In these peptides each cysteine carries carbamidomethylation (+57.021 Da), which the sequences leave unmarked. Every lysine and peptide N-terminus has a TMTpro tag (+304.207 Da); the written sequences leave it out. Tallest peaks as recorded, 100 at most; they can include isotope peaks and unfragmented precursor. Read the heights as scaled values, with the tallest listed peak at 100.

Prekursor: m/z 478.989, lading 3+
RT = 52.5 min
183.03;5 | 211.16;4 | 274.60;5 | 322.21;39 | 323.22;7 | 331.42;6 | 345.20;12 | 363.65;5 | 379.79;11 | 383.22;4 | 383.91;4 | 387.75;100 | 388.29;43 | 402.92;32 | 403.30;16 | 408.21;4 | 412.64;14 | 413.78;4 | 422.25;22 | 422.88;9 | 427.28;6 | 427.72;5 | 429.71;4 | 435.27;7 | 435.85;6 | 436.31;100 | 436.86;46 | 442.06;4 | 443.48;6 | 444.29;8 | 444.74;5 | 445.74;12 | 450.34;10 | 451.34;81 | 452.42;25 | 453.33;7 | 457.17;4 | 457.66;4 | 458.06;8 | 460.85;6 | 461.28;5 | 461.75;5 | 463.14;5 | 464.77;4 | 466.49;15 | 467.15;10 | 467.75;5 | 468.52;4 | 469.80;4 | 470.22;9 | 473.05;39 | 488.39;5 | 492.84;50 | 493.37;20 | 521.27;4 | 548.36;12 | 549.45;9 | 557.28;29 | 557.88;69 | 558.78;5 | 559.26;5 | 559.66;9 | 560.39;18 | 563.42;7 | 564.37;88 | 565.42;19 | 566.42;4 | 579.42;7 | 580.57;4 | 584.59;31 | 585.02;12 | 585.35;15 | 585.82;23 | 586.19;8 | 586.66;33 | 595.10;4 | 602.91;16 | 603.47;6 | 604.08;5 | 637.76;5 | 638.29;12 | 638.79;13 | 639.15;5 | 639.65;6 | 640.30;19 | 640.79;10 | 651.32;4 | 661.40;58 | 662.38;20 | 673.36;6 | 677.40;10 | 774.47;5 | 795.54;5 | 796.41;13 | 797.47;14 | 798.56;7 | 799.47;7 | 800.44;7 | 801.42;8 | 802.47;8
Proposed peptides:
1) ATALPLLK 0.70
Observed mass: 1433.945 Da
Ion assignments:
387.75	y4++
436.31	b6++
564.37	y2+
451.34	y1+
661.40	b4+
492.84	b7++
473.05	precursor-H2O+++
322.21	b4-H2O++
452.42	y1+ 13C
662.38	b4+ 13C
565.42	y2+ 13C
548.36	b3+
379.79	b5++
677.40	y3+
444.29	y5++
774.47	y4+

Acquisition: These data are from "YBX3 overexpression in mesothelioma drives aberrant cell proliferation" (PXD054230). The origin of the sample is Homo sapiens. Experimental condition: material: cultured cells; mixed conditions: mesothelioma patient-derived cell lines 7T, 8T, 13T and healthy primary control cells. Protein digestion was performed with trypsin. Instrument: Orbitrap Fusion Lumos, CID. Fragment tolerance: 0.5 m/z.